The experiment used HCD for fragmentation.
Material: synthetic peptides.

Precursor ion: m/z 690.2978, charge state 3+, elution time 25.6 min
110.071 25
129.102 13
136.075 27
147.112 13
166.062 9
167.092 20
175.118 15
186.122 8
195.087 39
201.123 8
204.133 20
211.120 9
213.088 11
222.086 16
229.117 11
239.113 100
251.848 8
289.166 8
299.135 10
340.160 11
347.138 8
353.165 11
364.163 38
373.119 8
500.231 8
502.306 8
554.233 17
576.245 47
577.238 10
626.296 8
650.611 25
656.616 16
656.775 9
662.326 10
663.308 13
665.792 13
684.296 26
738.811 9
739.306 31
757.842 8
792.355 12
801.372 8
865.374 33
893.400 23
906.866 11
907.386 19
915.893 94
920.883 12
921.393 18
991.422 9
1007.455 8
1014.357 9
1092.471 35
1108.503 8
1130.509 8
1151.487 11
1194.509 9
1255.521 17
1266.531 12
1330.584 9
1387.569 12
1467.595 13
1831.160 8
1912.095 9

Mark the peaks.
b2 239.113, y15^2 915.893, y5 576.245, y3 364.163, y14^2 865.374, y6 739.306, imm(Y) 136.075, precursor-H2O^3 684.296, imm(H) 110.071, y2 204.133, y15-NH3^2 907.386, y16^3 656.616, y1-H2O 129.102, b11^2 665.792, y1 147.112, y11 1387.569, internal PD 213.088, b3 340.160, b12-NH3^2 738.811, y8 1014.357, b11 1330.584, a2 211.120, internal PDC[Carbamidomethyl] 373.119, y3-NH3 347.138, y2-H2O 186.122

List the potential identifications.
THTGERPYLC[Carbamidomethyl]DYPDC[Carbamidomethyl]GK [near certain, 99%]